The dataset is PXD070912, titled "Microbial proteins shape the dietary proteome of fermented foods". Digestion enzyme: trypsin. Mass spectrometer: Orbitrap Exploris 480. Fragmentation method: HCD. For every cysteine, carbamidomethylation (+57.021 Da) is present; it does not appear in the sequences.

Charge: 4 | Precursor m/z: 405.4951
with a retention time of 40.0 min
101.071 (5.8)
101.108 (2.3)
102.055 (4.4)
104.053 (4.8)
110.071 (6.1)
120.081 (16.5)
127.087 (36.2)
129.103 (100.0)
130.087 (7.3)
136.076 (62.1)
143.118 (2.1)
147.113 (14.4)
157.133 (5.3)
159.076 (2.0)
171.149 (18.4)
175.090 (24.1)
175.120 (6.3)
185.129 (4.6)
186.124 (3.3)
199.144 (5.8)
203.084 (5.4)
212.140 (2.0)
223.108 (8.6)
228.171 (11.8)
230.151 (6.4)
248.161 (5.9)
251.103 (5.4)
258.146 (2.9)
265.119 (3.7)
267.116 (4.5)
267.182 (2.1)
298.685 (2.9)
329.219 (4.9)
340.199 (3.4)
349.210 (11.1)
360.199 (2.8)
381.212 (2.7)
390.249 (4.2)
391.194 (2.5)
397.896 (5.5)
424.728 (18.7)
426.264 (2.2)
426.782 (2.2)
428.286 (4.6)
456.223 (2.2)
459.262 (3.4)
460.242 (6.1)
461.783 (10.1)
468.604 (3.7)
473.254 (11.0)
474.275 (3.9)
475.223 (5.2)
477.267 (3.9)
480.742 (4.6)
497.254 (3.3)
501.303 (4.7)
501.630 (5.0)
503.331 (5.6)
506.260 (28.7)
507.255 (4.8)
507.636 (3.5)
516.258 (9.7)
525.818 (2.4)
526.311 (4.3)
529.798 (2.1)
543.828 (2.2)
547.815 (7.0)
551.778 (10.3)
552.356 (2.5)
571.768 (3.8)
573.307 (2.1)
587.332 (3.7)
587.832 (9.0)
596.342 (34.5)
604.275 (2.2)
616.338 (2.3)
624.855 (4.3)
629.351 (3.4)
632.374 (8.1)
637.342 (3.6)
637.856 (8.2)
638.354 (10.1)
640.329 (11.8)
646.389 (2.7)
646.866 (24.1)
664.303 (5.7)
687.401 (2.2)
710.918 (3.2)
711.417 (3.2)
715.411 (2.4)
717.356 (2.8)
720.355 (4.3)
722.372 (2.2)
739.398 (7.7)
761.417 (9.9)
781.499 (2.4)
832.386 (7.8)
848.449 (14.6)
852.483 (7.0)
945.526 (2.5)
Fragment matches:
y(1) +K	147.113
y(2) +T	248.161
y(3) +T	349.210
y(4) +Q	477.267
y(5) +Y	640.329
y(6) +V	739.398
y(7) +L	852.483
y(10)^2 +GGK	547.815
y(11)^2 +P	596.342
y(11)^3	397.896
y(12)^2 +T	646.866
y(13)^2 +K	710.918
y(13)^3	474.275
b(2) +VV	199.144
b(4) +KT	428.286
y(1)-18	129.103
y(1)-17	130.087
y(2)-18	230.151
y(4)-17	460.242
y(6)-17	722.372
y(11)-18^2	587.332
y(11)-17^2	587.832
y(12)-18^2	637.856
y(12)-17^2	638.354
a(2)	171.149
VKT internal	329.219
PGGK internal	340.199
imm Q	101.071
imm K	101.108
imm Y	136.076
y(13)^2+i	711.417
Candidate peptides:
1. VVKTPGGKLVYQTTK, near certain
Modifications: none
Calculated monoisotopic mass: 1617.9454 Da
Precursor error: +3.6 ppm
Share of listed intensity explained: 49%
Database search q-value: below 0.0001
Stretches of unproven order: G6-K8
Probably co-isolated: LAAKDLEDANR, charge 3, m/z 405.88; its peaks: y(1) 175.120, b(2) 185.129, y(3) 360.199, y(4) 475.223, y(6) 717.356, y(7) 832.386